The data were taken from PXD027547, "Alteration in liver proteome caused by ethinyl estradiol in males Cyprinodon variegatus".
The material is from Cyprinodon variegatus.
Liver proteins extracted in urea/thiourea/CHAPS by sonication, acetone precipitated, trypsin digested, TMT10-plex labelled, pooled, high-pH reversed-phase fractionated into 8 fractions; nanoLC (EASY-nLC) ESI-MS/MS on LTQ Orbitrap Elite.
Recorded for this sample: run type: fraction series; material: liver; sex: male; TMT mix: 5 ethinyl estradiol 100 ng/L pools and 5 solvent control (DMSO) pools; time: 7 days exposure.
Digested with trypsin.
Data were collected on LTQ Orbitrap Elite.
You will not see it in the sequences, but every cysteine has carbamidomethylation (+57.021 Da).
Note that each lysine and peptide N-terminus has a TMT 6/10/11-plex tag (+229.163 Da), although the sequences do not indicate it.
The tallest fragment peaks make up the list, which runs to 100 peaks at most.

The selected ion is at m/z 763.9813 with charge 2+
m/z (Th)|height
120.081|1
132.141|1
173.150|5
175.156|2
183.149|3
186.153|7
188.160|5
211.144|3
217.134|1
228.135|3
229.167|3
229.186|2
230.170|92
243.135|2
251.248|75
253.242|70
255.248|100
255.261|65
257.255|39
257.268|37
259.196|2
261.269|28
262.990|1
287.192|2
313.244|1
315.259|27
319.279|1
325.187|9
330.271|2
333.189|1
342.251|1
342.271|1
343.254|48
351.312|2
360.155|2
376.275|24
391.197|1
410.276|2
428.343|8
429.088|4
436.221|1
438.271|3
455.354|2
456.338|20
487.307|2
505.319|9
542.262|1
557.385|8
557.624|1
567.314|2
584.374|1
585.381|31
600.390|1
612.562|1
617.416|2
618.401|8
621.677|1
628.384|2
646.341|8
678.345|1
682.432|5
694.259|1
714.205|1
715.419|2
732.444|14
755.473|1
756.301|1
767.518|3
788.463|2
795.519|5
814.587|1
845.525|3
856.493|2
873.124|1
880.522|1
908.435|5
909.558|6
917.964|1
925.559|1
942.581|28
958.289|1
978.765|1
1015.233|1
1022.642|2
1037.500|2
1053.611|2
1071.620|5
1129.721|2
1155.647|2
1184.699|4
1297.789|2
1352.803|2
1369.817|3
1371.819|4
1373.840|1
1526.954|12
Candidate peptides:
#1 LIEPLNLEK, very strong
Mods: only the fixed ones | Molecular formula: C65[13C]8H125N13[15N]2O19 | Calculated mass: 1525.9485 Da | Intensity explained: 42% | Backbone bonds with an ion: 8 of 8 | Observed mass: 1525.948 Da
What each peak is: whole tag 230.170, a1 315.259, internal-PLN 325.187, b1 343.254, y1 376.275, a2 428.343, internal-PLNL 438.271, b2 456.338, y2-H2O 487.307, y2 505.319, a3 557.385, internal-PLNLE 567.314, b3 585.381, y3-H2O 600.390, y3 618.401, b4 682.432, y4-NH3 715.419, y4 732.444, parent-NH3++ 755.473, a5 767.518, b5 795.519, y5 845.525, b6 909.558, y6-NH3 925.559, y6 942.581, b7 1022.642, y7-H2O 1053.611, y7 1071.620, y8 1184.699, parent 1526.954